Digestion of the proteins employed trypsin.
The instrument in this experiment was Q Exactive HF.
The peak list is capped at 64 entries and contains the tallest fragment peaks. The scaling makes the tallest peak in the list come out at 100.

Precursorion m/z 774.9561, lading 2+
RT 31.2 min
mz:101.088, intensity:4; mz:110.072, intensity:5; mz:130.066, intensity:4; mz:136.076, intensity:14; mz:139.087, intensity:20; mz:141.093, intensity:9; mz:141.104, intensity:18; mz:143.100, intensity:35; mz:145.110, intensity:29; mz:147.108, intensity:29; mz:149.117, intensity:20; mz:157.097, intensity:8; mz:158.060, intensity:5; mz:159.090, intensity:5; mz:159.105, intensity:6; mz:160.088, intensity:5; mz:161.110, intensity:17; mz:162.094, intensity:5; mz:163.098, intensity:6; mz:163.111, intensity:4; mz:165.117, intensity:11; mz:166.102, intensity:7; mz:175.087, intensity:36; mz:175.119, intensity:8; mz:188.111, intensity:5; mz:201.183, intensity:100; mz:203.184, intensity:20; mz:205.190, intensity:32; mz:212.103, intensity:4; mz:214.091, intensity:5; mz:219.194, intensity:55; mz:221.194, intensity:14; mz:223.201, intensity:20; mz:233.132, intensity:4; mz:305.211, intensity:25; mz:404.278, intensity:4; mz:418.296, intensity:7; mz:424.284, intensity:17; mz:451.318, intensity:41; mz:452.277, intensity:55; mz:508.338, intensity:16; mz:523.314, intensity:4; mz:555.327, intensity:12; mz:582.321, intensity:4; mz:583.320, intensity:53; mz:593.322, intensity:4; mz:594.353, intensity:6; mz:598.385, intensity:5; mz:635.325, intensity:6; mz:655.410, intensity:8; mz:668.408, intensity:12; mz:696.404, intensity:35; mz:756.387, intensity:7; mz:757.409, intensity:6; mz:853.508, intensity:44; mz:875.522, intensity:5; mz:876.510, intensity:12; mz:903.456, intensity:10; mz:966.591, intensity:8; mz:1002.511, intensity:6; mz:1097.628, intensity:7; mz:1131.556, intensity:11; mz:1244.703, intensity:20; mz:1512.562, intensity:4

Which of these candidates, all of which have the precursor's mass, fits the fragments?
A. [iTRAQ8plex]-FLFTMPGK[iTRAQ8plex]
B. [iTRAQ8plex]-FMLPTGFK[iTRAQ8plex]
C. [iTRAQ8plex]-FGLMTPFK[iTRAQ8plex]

B, [iTRAQ8plex]-FMLPTGFK[iTRAQ8plex].

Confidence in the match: 0.99
Identified fragments:
305.211  tag ion
424.284  a1
451.318  y1
452.277  b1
555.327  a2
583.320  b2
598.385  y2
655.410  y3
668.408  a3
696.404  b3
853.508  y5
966.591  y6
1097.628  y7